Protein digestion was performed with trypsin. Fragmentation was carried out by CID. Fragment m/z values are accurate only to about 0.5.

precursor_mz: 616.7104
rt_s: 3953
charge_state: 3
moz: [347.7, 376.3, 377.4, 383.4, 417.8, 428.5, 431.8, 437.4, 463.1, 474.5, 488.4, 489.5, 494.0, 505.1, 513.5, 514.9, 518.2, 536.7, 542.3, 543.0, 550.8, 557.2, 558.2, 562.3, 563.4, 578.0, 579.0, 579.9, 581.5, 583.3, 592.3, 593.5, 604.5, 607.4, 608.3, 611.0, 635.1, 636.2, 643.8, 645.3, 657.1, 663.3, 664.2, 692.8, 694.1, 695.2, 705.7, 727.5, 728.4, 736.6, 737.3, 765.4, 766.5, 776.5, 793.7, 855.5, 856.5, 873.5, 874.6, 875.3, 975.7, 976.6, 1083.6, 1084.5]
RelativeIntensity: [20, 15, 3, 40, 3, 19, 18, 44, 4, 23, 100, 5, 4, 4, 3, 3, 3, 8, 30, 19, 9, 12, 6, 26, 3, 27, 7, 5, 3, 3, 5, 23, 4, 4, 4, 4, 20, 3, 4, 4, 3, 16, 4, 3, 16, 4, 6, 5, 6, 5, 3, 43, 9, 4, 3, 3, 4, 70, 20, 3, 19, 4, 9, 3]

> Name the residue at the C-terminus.
Lysine, i.e. K.

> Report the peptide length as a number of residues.
Length: 12 residues.

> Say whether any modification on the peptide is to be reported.
Yes, record a TMT 6/10/11-plex tag on the N-terminus and a TMT 6/10/11-plex tag on K12.

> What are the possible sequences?
#1 (tmt)-DLVHAPLPLTWK(tmt), probability 99%

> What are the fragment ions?
mz,ion
347.7,b(4)²⁺
376.3,y(1)
377.4,y(1) isotope
383.4,b(5)²⁺
431.8,b(6)²⁺
437.4,y(5)²⁺
488.4,b(7)²⁺
536.7,b(8)²⁺
542.3,y(7)²⁺
557.2,b(3)
558.2,b(3) isotope
562.3,y(2)
563.4,y(2) isotope
578.0,y(8)²⁺
593.5,b(9)²⁺
635.1,b(10)-H2O²⁺
663.3,y(3)
664.2,y(3) isotope
765.4,b(5)
766.5,b(5) isotope
776.5,y(4)
855.5,y(5)-H2O
856.5,y(5)-NH3
873.5,y(5)
874.6,y(5) isotope
1083.6,y(7)
1084.5,y(7) isotope

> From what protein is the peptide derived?
Kinesin-like protein KIF7 (KIF7, Q2M1P5), residues 1267 to 1278.